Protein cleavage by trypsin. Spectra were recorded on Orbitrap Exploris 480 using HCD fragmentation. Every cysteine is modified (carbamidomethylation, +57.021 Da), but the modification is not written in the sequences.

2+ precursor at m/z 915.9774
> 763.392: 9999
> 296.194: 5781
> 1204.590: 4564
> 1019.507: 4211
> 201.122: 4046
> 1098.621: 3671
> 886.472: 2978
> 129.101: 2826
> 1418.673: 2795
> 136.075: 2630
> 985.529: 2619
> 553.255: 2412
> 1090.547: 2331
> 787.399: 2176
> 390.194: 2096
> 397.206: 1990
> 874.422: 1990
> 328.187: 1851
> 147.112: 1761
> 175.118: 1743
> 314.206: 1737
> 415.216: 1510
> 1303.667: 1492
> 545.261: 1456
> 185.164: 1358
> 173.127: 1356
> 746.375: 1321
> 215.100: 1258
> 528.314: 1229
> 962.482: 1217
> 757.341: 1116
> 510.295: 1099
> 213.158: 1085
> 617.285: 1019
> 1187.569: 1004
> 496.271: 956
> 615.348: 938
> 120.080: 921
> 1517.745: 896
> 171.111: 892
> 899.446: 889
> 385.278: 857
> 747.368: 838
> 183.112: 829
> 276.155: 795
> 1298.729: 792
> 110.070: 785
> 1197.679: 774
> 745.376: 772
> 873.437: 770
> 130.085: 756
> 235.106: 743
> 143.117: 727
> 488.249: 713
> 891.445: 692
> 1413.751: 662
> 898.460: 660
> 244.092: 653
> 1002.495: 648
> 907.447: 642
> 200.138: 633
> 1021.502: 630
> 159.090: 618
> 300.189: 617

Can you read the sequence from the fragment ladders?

Precursor record: m/z 915.9774 | charge 2+ | neutral mass 1829.940 Da.

We read the y series from the C-terminus, starting from water plus a proton (19.018):
y1 147.112: +128.094 = K
y2 276.155: +129.043 = E
y3 390.194: +114.039 = N
y4 553.255: +163.061 = Y
y6 763.392: +210.137 = a gap that may be L/I + P (this step gives no order)
y7 891.445: +128.053 = Q
y8 962.482: +71.037 = A
y9 1019.507: +57.025 = G
y10 1090.547: +71.040 = A
y11 1204.590: +114.043 = N
y12 1303.667: +99.077 = V
y14 1517.745: +214.078 = a gap that may be D + V (this step gives no order)
Whole peptide (MH+) minus the last y ion: 313.20 = a gap of unknown composition

The b series goes from the N-terminus, and its starting value is a proton (1.007):
b2 201.122: +200.115 = a gap that may be L/I + S, or T + V (this step gives no order)
b3 314.206: +113.084 = L/I

Reading, N- to C-terminus: (200.115 Da)L(214.078 Da)VNAGAQ(210.137 Da)YNEK (unresolved stretches are given as masses). Leu and Ile weigh the same, so both are written L.

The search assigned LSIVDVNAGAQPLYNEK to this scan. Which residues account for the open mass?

The gap of 200.115 is LS, calculated 200.116.
The gap of 214.078 is VD, calculated 214.095.
The gap of 210.137 is PL, calculated 210.137.
Its calculated mass is 1829.952 Da, and the precursor gives 1829.940.

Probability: 0.90
Peak assignments: y1-H2O = 129.101; y1-NH3 = 130.085; imm(Y) = 136.075; y1 = 147.112; a2 = 173.127; b2-H2O = 183.112; int(IV-CO) = 185.164; b2 = 201.122; int(IV) = 213.158; int(VD) = 215.100; int(NE) = 244.092; y2 = 276.155; b3-H2O = 296.194; int(SIV) = 300.189; b3 = 314.206; int(IVD) = 328.187; y3 = 390.194; int(SIVD) = 415.216; int(PLYN) = 488.249; b5-H2O = 510.295; y4 = 553.255; int(PLYNE) = 617.285; y6-H2O = 745.376; y6-NH3 = 746.375; y6 = 763.392; y7-H2O = 873.437; y7-NH3 = 874.422; y7 = 891.445; prec-NH3^2 = 907.447; y8 = 962.482; y9-NH3 = 1002.495; y9 = 1019.507; y10 = 1090.547; y11-NH3 = 1187.569; y11 = 1204.590; y12 = 1303.667; y13 = 1418.673; y14 = 1517.745